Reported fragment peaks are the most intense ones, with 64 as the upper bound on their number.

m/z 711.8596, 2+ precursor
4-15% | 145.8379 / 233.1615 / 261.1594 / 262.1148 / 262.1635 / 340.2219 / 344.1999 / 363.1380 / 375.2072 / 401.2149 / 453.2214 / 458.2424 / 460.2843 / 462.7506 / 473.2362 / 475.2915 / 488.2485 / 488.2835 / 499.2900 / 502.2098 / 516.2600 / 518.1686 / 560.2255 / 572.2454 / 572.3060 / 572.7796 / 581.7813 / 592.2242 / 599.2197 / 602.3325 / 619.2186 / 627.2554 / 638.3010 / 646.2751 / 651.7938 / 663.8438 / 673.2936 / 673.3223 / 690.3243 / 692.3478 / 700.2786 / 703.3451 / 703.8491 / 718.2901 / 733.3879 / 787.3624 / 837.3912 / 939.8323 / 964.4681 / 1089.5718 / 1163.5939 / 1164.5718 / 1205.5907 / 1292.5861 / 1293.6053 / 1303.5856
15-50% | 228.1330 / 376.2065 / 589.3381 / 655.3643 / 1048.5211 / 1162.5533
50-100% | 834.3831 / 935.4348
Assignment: IFNLTGSDEEVAK
Certainty: very high
Precursor mass error: +0.6 ppm
Cleavages seen: 6 of 12
Source protein: NADP-dependent alcohol dehydrogenase (SAMN05444388_10952, A0A1M5RZC6)
Protein's organism: Flavobacterium johnsoniae
Stretches of unproven order: I1-F2, G6-S7, D8-V11, A12-K13
Matched peaks: 690.32 is y6 | 834.38 is y8 | 935.43 is y9 | 1048.52 is y10 | 1162.55 is y11 | 581.78 is y11++ | 261.16 is b2 | 375.21 is b3 | 488.28 is b4 | 589.34 is b5 | 733.39 is b7 | 1205.59 is b11 | 673.29 is y6-NH3 | 572.78 is y11-H2O++ | 1292.59 is y12-NH3 | 572.31 is b5-NH3 | 233.16 is a2 | 703.35 is precursor-NH3++ | 228.13 is internal NL | 703.85 is precursor-NH3++ isotope

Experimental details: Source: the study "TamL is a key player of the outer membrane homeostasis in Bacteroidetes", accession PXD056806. The specimen is from Flavobacterium johnsoniae. Experimental condition: medium: CYE medium. Peptides were produced with trypsin as the protease. Instrument of acquisition: timsTOF Pro.